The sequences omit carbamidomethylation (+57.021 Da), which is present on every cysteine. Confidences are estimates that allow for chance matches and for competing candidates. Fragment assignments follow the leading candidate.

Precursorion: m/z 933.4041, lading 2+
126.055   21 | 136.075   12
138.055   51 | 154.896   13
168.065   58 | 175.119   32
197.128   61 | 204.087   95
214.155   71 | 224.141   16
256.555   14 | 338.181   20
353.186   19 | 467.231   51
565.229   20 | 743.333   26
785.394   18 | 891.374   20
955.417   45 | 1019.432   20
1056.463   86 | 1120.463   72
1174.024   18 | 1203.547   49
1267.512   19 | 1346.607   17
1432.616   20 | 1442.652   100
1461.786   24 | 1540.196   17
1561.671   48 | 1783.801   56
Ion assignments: 1056.463 (y8-CH4SO) | 1120.463 (y8) | 214.155 (a2) | 467.231 (y3) | 955.417 (y7-CH4SO) | 175.119 (y1) | 743.333 (y5) | 338.181 (y2) | 1267.512 (y9) | 353.186 (b3-H2O) | 224.141 (b2-H2O) | 136.075 (immonium Y)
ID: QLENNFTEM[Oxidation]FEEYR
Match confidence: firm
Close rivals: none
Modifications: oxidation on M9
Chemical formula: C81H116N20O29S
Bond coverage: 6 of 13
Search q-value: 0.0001
Species: Trichoplusia ni
Residues the ladder does not order: Q1-N5, T7-M9, F10-E11

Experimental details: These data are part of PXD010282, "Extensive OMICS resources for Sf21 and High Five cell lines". Organisms in this study: Spodoptera frugiperda and Trichoplusia ni. Sample conditions: strain: High Five; material: cells; extract: tryptic peptides, high pH reversed-phase prefractionated; method: MaxQuant Andromeda peak list, HCD FTMS. The protease here was trypsin. Where isotope peaks gave a fragment's charge, it was converted to its singly charged m/z.